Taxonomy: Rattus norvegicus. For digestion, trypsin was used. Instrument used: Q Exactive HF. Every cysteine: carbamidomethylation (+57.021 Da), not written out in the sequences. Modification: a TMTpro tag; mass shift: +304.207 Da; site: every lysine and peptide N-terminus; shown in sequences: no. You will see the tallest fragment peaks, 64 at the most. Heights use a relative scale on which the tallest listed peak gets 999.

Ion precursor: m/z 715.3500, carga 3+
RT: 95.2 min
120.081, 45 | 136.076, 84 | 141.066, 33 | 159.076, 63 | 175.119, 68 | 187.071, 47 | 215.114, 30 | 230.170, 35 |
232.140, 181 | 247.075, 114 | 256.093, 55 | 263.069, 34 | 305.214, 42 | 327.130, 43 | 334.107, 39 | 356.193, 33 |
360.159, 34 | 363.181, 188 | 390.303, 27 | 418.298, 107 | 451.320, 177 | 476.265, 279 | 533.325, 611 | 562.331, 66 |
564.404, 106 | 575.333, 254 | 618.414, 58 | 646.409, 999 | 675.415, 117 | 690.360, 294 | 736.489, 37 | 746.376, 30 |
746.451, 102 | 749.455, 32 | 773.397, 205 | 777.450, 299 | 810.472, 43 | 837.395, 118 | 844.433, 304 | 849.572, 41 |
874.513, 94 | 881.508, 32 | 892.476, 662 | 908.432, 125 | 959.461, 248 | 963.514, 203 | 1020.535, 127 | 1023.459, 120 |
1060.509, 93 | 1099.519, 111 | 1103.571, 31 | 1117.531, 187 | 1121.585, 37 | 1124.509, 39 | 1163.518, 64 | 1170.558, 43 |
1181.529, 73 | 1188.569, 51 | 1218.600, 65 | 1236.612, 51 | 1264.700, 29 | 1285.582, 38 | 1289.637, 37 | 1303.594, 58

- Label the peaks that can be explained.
  175.12  y1 +R
232.14  y2 +G
363.18  y3 +M
476.27  y4 +L
575.33  y5 +V
690.36  y6 +D
837.40  y7 +M[+15.9949]
908.43  y8 +A
1023.46  y9 +D
1124.51  y10 +T
1181.53  y11 +G
418.30  b1 +L
533.33  b2 +D
646.41  b3 +L
777.45  b4 +M
892.48  b5 +D
963.51  b6 +A
1020.54  b7 +G
1121.59  b8 +T
1236.61  b9 +D
215.11  y2-NH3
773.40  y7-CH4SO
844.43  y8-CH4SO
959.46  y9-CH4SO
1060.51  y10-CH4SO
1117.53  y11-CH4SO
1163.52  y11-H2O
1188.57  y12-CH4SO
1303.59  y13-CH4SO
1103.57  b8-H2O
1218.60  b9-H2O
1289.64  b10-H2O
390.30  a1
618.41  a3
749.46  a4
141.07  int. GT-H2O
159.08  int. GT
187.07  int. DA
247.08  int. MD
263.07  int. M[+15.9949]D
334.11  int. DAM[+15.9949]
360.16  int. DLM
305.21  whole tag

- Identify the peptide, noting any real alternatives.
  LDLMDAGTDAM[+15.9949]DVLMGR 99%

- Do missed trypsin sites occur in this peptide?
  None were missed.

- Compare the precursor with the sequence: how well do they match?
  Compared with the calculated m/z (715.3501), the error amounts to -0.1 ppm.

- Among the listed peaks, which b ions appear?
  b1, b2, b3, b4, b5, b6, b7, b8 and b9.